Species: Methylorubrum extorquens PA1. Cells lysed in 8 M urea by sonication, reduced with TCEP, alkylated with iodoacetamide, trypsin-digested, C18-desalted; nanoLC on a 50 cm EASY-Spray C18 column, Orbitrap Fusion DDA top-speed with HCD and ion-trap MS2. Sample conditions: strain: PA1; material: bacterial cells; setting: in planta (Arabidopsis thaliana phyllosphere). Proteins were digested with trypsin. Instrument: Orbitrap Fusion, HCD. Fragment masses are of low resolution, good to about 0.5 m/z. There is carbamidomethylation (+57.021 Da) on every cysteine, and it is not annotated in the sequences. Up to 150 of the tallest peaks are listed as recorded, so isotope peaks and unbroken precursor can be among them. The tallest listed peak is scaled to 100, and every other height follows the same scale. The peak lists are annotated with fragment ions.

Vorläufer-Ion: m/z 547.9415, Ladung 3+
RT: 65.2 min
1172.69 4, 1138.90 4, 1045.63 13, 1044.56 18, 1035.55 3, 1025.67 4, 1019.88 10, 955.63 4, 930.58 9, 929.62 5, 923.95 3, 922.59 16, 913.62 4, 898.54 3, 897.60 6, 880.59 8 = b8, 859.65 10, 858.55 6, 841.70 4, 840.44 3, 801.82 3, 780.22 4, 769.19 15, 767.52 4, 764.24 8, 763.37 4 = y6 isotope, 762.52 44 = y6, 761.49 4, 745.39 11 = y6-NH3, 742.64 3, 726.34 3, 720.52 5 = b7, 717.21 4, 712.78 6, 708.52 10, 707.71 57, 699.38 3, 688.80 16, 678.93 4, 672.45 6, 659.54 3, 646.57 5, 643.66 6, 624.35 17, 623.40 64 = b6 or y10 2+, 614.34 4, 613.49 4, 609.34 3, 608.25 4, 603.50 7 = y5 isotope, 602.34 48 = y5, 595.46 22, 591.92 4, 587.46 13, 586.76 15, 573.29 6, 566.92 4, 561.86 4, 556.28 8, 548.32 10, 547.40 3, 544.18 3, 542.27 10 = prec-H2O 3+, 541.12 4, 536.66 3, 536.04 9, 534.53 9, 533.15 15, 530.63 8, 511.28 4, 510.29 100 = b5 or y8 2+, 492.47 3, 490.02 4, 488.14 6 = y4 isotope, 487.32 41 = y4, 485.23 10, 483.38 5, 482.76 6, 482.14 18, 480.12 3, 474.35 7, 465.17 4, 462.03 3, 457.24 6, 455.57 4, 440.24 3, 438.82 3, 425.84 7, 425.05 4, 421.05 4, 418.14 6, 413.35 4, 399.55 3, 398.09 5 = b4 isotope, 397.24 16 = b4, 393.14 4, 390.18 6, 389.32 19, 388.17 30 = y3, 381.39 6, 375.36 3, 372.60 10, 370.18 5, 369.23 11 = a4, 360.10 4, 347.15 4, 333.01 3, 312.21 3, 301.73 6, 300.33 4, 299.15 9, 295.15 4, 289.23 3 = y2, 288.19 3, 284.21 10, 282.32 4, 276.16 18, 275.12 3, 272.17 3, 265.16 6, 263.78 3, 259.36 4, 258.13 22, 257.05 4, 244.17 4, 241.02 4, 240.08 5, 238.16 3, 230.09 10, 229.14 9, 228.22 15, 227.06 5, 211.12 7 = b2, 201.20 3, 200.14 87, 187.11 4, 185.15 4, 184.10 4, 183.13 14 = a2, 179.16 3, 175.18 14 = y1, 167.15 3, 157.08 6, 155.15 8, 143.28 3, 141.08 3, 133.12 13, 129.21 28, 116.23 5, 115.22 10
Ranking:
1. LPEGILPCCDVVNR - 0.99
Precursor mass error: +0.7 ppm
Share of listed intensity explained: 31%
Bonds covered: 9 of 13
Residues whose order the peaks leave open: L1-P2, E3-G4, I5-P7